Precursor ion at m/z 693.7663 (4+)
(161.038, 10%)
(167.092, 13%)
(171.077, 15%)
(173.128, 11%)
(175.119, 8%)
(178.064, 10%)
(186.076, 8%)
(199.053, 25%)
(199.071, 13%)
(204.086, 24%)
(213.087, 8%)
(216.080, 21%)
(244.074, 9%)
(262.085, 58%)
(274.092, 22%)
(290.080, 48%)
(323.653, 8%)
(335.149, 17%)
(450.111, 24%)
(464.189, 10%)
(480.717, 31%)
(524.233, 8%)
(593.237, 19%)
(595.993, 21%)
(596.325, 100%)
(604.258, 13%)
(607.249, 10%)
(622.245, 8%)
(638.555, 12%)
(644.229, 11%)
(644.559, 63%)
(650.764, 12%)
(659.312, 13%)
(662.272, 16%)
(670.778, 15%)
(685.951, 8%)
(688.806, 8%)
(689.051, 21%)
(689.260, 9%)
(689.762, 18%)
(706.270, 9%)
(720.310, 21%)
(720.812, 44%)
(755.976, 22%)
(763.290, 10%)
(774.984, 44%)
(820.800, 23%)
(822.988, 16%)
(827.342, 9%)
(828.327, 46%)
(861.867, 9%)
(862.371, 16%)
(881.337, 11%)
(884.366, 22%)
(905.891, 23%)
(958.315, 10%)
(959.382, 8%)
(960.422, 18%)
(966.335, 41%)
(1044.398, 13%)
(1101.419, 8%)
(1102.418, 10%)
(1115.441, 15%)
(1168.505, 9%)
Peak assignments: 175.119 (y1 +R), 335.149 (y2 +C[Carbamidomethyl]), 464.189 (y3 +E), 593.237 (y4 +E), 827.342 (y6 +PH), 884.366 (y7 +G), 1044.398 (y8 +C[Carbamidomethyl]), 1115.441 (y9 +A), 622.245 (y11^2 +GA), 881.337 (y15^2), 755.976 (y20^3), 774.984 (y21^3 +G), 828.327 (y22^3 +C[Carbamidomethyl]), 290.080 (b2 +C[Carbamidomethyl]E), 450.111 (b3 +C[Carbamidomethyl]), 820.800 (b15-17^2), 262.085 (a2), 689.260 (precursor-18^4)
Hits:
#1 C[Carbamidomethyl]EC[Carbamidomethyl]GPGGH[Carbamidomethyl]VTC[Carbamidomethyl]QEGAAC[Carbamidomethyl]GPHEEC[Carbamidomethyl]R - possible
#2 C[Carbamidomethyl]EC[Carbamidomethyl]GPGGHVTC[Carbamidomethyl]QE[Carbamidomethyl]GAAC[Carbamidomethyl]GPHEEC[Carbamidomethyl]R - unlikely
Precursor neutral mass: 2771.036 Da

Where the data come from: The protease used was trypsin. Fragmentation was done with HCD.